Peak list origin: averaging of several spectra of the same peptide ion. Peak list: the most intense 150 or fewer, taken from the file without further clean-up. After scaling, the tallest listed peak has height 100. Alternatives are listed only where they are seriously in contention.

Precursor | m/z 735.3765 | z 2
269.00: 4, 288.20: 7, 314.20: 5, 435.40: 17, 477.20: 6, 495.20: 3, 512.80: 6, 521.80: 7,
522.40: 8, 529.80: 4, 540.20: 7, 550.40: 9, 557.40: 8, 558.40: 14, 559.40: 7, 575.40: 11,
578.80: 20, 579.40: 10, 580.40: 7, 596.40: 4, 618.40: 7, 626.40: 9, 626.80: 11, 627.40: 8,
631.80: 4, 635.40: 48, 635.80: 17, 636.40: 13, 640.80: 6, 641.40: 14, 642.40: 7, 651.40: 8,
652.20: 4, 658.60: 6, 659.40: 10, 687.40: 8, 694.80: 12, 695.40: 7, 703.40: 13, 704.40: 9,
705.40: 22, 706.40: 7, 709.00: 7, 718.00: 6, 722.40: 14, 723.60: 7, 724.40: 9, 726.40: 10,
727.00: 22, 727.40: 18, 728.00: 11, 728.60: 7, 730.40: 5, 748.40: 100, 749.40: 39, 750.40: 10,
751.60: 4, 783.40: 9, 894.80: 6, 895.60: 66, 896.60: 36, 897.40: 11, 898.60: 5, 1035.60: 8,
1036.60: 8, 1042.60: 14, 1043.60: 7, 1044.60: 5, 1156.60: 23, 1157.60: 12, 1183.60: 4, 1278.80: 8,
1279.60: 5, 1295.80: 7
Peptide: SLLNM[Oxidation]FPTDFLR (0.99)
Modified residues: oxidation on M5
Molecular formula: C67H104N16O19S
Theoretical neutral mass: 1468.7384 Da
Bonds covered: 10 of 11
Residues whose order the peaks leave open: S1-L2
Identified fragments: 288.20 [y2] | 314.20 [b3] | 435.40 [y3] | 521.80 [y8²⁺] | 550.40 [y4] | 557.40 [b5-H2O] | 558.40 [b5-NH3] | 575.40 [b5] | 578.80 [y9²⁺] | 626.40 [y10-H2O²⁺] | 635.40 [y10²⁺] | 651.40 [y5] | 705.40 [b6-NH3] | 706.40 [b6-NH3 13C] | 722.40 [b6] | 723.60 [b6 13C] | 726.40 [precursor-H2O²⁺] | 730.40 [y6-H2O] | 748.40 [y6] | 749.40 [y6 13C] | 895.60 [y7] | 896.60 [y7 13C] | 1035.60 [b9] | 1042.60 [y8] | 1043.60 [y8 13C] | 1156.60 [y9] | 1157.60 [y9 13C] | 1295.80 [b11]

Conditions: The sample under study is from Danio rerio. Ions fragmented via CID. Low-resolution MS/MS; allow 0.5 m/z on fragment masses.